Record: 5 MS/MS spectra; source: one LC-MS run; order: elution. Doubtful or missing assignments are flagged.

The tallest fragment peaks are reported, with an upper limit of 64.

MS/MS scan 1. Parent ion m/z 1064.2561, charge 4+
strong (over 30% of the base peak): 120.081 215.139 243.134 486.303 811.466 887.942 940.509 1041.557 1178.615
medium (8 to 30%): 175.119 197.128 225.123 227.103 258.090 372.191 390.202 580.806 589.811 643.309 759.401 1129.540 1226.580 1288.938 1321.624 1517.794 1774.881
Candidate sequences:
1. ELFSTTTSQC[Carbamidomethyl]AEKKPEASGPEAEPC[Carbamidomethyl]PELHTEPVEPLTR with an M+1 precursor, 80%
2. ELFSTTTSQ[Deamidated]C[Carbamidomethyl]AEKKPEASGPEAEPC[Carbamidomethyl]PELHTEPVEPLTR, 10%
Fragment annotation under the best match: 175.119 is y(1), 486.303 is y(4), 811.466 is y(7), 940.509 is y(8), 1041.557 is y(9), 1178.615 is y(10), 589.811 is y(10)^2+, 1517.794 is y(13), 759.401 is y(13)^2+, 1774.881 is y(15), 887.942 is y(15)^2+, 1129.540 is y(20)^2+, 1321.624 is y(24)^2+, 243.134 is b(2), 390.202 is b(3), 580.806 is y(10)-H2O^2+, 225.123 is b(2)-H2O, 372.191 is b(3)-H2O, 215.139 is a(2), 197.128 is internal PV, 227.103 is internal PE, 258.090 is internal PC[Carbamidomethyl], 120.081 is imm. F

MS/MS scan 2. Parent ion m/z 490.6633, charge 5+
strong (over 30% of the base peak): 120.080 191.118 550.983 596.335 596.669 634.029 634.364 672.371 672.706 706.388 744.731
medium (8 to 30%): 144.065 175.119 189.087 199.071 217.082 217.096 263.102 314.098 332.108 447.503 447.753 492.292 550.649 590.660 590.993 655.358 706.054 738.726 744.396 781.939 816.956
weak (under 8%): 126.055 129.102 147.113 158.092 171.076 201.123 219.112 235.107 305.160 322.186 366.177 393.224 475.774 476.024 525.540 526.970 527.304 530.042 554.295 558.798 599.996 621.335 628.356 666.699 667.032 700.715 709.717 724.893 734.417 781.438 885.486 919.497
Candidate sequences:
1. AFDTDIHALRPHRGQIEVAFR, 99%
Fragment annotation: 175.119 is y(1), 322.186 is y(2), 393.224 is y(3), 492.292 is y(4), 621.335 is y(5), 734.417 is y(6), 919.497 is y(8), 655.358 is y(11)^2+, 526.970 is y(13)^3+, 550.649 is y(14)^3+, 596.335 is y(15)^3+, 634.029 is y(16)^3+, 672.371 is y(17)^3+, 706.054 is y(18)^3+, 744.396 is y(19)^3+, 219.112 is b(2), 158.092 is y(1)-NH3, 305.160 is y(2)-NH3, 724.893 is y(12)-NH3^2+, 781.438 is y(13)-NH3^2+, 816.956 is y(14)-NH3^2+, 885.486 is y(15)-NH3^2+, 191.118 is a(2), 189.087 is internal DT-CO, 199.071 is internal DT-H2O, 217.082 is internal DT, 235.107 is internal FD-CO, 263.102 is internal FD, 314.098 is internal DTD-H2O, 332.108 is internal DTD, 366.177 is internal DIH, 120.080 is imm. F, 527.304 is y(13)^3+ iso1, 550.983 is y(14)^3+ iso1, 596.669 is y(15)^3+ iso1, 634.364 is y(16)^3+ iso1, 672.706 is y(17)^3+ iso1, 706.388 is y(18)^3+ iso1, 744.731 is y(19)^3+ iso1, 781.939 is y(13)-NH3^2+ iso1

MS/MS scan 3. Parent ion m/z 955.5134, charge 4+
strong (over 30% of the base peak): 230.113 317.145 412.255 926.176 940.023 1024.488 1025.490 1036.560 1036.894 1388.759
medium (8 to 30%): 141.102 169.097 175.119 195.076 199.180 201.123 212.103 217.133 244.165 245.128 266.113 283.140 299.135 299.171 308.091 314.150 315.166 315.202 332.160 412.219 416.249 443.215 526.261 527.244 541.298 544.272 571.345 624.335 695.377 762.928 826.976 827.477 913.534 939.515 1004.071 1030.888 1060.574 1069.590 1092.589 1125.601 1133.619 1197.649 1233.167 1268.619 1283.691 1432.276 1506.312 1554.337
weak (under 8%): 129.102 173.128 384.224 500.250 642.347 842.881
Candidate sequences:
1. TQSLNPAPFSPLTAQQMKPEKPSTLQRPQETVIR, 90%
Fragment annotation: 175.119 is y(1), 762.928 is y(13)^2+, 826.976 is y(14)^2+, 940.023 is y(16)^2+, 1004.071 is y(17)^2+, 1069.590 is y(18)^2+, 1133.619 is y(19)^2+, 1197.649 is y(20)^2+, 1233.167 is y(21)^2+, 1283.691 is y(22)^2+, 1388.759 is y(24)^2+, 926.176 is y(24)^3+, 1432.276 is y(25)^2+, 1554.337 is y(27)^2+, 1036.560 is y(27)^3+, 1092.589 is y(29)^3+, 230.113 is b(2), 317.145 is b(3), 544.272 is b(5), 212.103 is b(2)-H2O, 299.135 is b(3)-H2O, 412.219 is b(4)-H2O, 526.261 is b(5)-H2O, 527.244 is b(5)-NH3, 141.102 is internal PA-CO, 169.097 is internal PA, 173.128 is internal SL-CO, 201.123 is internal SL, 217.133 is internal PF-CO, 245.128 is internal PF, 283.140 is internal NPA, 314.150 is internal PFS-H2O, 315.166 is internal SLN, 332.160 is internal PFS, 500.250 is internal PAPFS, 827.477 is y(14)^2+ iso1, 1036.894 is y(27)^3+ iso1

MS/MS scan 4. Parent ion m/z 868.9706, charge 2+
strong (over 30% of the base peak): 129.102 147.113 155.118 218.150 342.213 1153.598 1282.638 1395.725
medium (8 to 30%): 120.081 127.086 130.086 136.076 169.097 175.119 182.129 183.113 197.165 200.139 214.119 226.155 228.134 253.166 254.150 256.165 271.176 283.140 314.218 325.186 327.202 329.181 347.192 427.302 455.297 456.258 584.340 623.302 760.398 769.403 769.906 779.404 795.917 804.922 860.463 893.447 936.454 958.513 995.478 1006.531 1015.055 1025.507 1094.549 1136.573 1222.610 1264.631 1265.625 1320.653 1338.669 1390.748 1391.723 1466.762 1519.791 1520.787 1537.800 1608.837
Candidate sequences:
1. KAAALEFLNRFEEAK, 99%
Fragment annotation: 147.113 is y(1), 218.150 is y(2), 347.192 is y(3), 623.302 is y(5), 779.404 is y(6), 893.447 is y(7), 1006.531 is y(8), 1153.598 is y(9), 1282.638 is y(10), 1395.725 is y(11), 1466.762 is y(12), 1537.800 is y(13), 769.403 is y(13)^2+, 1608.837 is y(14), 804.922 is y(14)^2+, 200.139 is b(2), 271.176 is b(3), 342.213 is b(4), 455.297 is b(5), 584.340 is b(6), 1390.748 is b(12), 1519.791 is b(13), 760.398 is b(13)^2+, 795.917 is b(14)^2+, 129.102 is y(1)-H2O, 130.086 is y(1)-NH3, 329.181 is y(3)-H2O, 1136.573 is y(9)-NH3, 1264.631 is y(10)-H2O, 1265.625 is y(10)-NH3, 1520.787 is y(13)-NH3, 182.129 is b(2)-H2O, 183.113 is b(2)-NH3, 253.166 is b(3)-H2O, 254.150 is b(3)-NH3, 325.186 is b(4)-NH3, 314.218 is a(4), 427.302 is a(5), 860.463 is precursor-NH3^2+, 214.119 is internal AAA, 228.134 is internal LN, 256.165 is internal AAL, 327.202 is internal AAAL, 120.081 is imm. F, 769.906 is y(13)^2+ iso1

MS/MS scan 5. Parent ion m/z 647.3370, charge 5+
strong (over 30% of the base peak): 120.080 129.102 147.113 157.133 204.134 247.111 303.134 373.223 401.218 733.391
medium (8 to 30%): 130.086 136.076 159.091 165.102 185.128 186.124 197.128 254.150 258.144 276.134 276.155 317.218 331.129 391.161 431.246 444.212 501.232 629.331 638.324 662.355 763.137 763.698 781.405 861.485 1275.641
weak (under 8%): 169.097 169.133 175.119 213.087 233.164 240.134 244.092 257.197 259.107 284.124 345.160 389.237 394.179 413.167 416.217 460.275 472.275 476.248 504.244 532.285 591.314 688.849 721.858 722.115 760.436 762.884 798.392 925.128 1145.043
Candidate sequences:
1. ALFQDIKKPAEDEWGKTPDAMKAAMALEK, 99%
Fragment annotation: 147.113 is y(1), 276.155 is y(2), 389.237 is y(3), 460.275 is y(4), 591.314 is y(5), 662.355 is y(6), 733.391 is y(7), 861.485 is y(8), 431.246 is y(8)^2+, 532.285 is y(10)^2+, 1275.641 is y(12), 638.324 is y(12)^2+, 688.849 is y(13)^2+, 781.405 is y(15)^2+, 1145.043 is y(21)^2+, 763.698 is y(21)^3+, 185.128 is b(2), 925.128 is b(25)^3+, 129.102 is y(1)-H2O, 130.086 is y(1)-NH3, 258.144 is y(2)-H2O, 157.133 is a(2), 284.124 is internal PDA, 345.160 is internal AAMA, 391.161 is internal FQD, 413.167 is internal PAED, 504.244 is internal LFQD, 120.080 is imm. F, 159.091 is imm. W

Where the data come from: Species: Homo sapiens. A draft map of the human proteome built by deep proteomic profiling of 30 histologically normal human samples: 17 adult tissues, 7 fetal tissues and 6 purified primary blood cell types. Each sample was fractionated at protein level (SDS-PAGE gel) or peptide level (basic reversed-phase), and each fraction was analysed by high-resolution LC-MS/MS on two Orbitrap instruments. Proteins were cut into peptides with trypsin. Spectra were acquired by HCD fragmentation.